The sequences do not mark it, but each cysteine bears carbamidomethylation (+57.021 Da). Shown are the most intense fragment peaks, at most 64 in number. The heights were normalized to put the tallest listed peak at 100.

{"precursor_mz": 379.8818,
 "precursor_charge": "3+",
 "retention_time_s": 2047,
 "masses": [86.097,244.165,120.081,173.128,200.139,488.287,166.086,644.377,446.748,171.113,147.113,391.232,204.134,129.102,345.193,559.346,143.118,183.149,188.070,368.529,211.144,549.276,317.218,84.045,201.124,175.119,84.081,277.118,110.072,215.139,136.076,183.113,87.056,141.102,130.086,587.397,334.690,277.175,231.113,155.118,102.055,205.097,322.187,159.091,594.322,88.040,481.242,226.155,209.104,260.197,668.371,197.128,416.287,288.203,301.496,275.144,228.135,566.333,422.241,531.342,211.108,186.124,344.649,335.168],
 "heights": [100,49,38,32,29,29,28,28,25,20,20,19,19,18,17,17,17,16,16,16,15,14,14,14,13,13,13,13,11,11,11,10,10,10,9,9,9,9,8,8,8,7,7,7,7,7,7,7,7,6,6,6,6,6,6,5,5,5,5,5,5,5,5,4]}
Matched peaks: 147.113 [y1] | 204.134 [y2] | 317.218 [y3] | 416.287 [y4] | 277.175 [y5^2+] | 668.371 [y6] | 334.690 [y6^2+] | 391.232 [y7^2+] | 228.135 [b2] | 129.102 [y1-H2O] | 130.086 [y1-NH3] | 186.124 [y2-H2O] | 446.748 [y8-H2O^2+] | 211.108 [b2-NH3] | 87.056 [a1] | 200.139 [a2] | 84.045 [Imm-E-H2O] | 84.081 [Imm-K-NH3] | 86.097 [Imm-L/I] | 88.040 [Imm-D] | 102.055 [Imm-E] | 110.072 [Imm-H]
Peptide candidates:
- NLELDHVLGK (99%)
PTMs: none; Formula: C50H84N14O16; Precursor error: +4.0 ppm; Backbone bonds with an ion: 8 of 9; Source protein: Phosphoribosylformylglycinamidine synthase (PSYICH_LOCUS4758, A0A9P0CKA6); Residues: 339-348; Organism: Psylliodes chrysocephalus; Neutral mass: 1136.624 Da; Order not shown by the fragments: N1-L2

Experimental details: Organism(s): Psylliodes chrysocephalus. Sample details: material: whole body, adult females (pool of 4). Proteolytic enzyme: trypsin. Tandem mass spectra were obtained on Q Exactive by means of HCD fragmentation.